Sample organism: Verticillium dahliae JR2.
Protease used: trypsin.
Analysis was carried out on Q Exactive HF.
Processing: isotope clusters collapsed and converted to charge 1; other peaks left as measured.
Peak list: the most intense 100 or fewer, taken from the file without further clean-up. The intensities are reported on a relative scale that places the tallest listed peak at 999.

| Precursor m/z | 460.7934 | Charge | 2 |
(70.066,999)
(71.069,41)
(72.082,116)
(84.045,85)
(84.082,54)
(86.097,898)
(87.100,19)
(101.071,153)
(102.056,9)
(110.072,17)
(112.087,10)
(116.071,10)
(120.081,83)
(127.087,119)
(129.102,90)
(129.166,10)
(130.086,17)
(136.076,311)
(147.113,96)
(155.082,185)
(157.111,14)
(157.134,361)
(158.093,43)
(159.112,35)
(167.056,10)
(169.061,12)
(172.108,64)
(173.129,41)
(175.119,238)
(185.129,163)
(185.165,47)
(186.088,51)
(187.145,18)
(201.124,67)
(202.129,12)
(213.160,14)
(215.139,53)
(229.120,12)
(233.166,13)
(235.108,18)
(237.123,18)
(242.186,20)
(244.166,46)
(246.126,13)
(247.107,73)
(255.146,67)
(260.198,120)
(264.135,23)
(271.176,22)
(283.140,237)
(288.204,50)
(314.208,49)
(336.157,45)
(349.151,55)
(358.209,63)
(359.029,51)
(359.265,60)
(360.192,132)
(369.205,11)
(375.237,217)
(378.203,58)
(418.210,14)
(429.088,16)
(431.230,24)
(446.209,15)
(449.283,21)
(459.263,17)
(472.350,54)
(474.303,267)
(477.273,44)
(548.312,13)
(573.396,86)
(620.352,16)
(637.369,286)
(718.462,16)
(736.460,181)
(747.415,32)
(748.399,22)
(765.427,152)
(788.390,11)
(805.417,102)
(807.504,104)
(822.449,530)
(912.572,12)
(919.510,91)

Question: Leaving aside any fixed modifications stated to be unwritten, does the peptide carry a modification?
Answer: Modifications to report: none.

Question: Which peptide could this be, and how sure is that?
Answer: LAYTLVLK [0.99]

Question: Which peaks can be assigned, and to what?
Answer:
ion	m/z
immonium V	72.082
immonium K-NH3	84.082
immonium L/I	86.097
immonium L/I isotope	87.100
y1-H2O+	129.102
y1-NH3+	130.086
immonium Y	136.076
y1+	147.113
a2+	157.134
b2+	185.129
y2-H2O+	242.186
y2+	260.198
int TLV	314.208
int AYT	336.157
y3+	359.265
int YTL-H2O	360.192
int YTL	378.203
b4-H2O+	431.230
y4+	472.350
int YTLV	477.273
y5+	573.396
y6+	736.460
y7+	807.504

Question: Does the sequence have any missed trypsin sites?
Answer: None present.

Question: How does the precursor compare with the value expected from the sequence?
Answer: From the calculated m/z, 460.7944, an error of -2.2 ppm follows.